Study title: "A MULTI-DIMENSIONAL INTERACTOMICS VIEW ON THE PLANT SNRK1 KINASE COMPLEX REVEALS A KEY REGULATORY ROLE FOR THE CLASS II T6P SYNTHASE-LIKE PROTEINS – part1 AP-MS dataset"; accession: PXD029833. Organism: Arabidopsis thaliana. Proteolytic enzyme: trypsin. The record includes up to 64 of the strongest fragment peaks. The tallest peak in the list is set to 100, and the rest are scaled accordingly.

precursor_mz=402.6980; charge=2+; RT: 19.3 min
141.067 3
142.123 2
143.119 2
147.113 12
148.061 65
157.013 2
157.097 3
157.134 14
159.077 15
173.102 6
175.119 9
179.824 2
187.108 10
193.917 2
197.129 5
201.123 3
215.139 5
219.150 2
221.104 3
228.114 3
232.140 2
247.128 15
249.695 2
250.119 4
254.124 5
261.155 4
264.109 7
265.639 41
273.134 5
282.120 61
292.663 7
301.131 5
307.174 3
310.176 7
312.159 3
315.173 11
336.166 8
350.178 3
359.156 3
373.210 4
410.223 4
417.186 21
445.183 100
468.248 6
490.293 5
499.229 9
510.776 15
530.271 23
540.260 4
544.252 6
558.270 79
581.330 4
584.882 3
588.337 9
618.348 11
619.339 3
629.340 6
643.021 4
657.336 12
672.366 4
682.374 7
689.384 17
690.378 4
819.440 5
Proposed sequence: SGHYIVE (85%)
Calculated monoisotopic mass: 803.3814 Da; Error: +0.1 ppm; Backbone bonds with an ion: 4 of 6; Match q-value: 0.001; Protein match: Probable alpha,alpha-trehalose-phosphate synthase [UDP-forming] 7 (TPS7, Q9LMI0); Location: 738-744; Measured neutral mass: 803.381 Da; Specificity: one end was not made by the enzyme
Labelled peaks:
- y1, 148.061
- y2, 247.128
- a3, 254.124
- b3-H2O, 264.109
- internal HY-CO, 273.134
- b3, 282.120
- internal HY, 301.131
- y6-H2O^2+, 350.178
- a4, 417.186
- b4, 445.183
- a5, 530.271
- b5-H2O, 540.260
- b5, 558.270
- a6, 629.340
- b6, 657.336